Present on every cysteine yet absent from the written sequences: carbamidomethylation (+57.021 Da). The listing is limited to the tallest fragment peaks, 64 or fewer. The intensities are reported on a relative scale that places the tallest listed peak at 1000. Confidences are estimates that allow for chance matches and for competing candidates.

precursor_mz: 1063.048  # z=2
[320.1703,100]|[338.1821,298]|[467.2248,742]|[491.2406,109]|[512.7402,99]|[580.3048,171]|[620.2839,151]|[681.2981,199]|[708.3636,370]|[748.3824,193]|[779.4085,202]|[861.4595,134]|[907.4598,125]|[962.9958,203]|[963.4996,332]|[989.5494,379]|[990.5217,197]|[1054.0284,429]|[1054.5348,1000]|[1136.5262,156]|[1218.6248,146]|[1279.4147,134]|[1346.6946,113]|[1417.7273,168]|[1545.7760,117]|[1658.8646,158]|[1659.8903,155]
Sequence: ISHELQAQNDKIKENTEK (secure)
Mods: none; Cleavages seen: 12 of 17; From protein: AAA+ ATPase domain-containing protein (100115023, A0A7M7GEU2); Position in protein: 50-67; Taxon: Nasonia vitripennis; Neutral mass: 2124.081 Da; Order not fixed by the main ion series: I1-S2, N9-D10, N15-K18
Assigned peaks:
[320.1703,100] (b3-H2O)|[338.1821,298] (b3)|[467.2248,742] (b4)|[491.2406,109] (y4)|[512.7402,99] (n/a)|[580.3048,171] (b5)|[620.2839,151] (y5)|[681.2981,199] (n/a)|[708.3636,370] (b6)|[748.3824,193] (y6)|[779.4085,202] (b7)|[861.4595,134] (y7)|[907.4598,125] (b8)|[962.9958,203] (y16²⁺)|[963.4996,332] (y16²⁺ M+1)|[989.5494,379] (y8)|[990.5217,197] (n/a)|[1054.0284,429] (prec-H2O²⁺)|[1054.5348,1000] (prec-NH3²⁺)|[1136.5262,156] (b10)|[1218.6248,146] (y10)|[1279.4147,134] (n/a)|[1346.6946,113] (y11)|[1417.7273,168] (y12)|[1545.7760,117] (y13)|[1658.8646,158] (y14)|[1659.8903,155] (n/a)

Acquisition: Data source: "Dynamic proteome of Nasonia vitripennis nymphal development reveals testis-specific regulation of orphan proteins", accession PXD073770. Derived from Nasonia vitripennis. Enzyme: trypsin. Measurements were performed with Q Exactive HF as the instrument.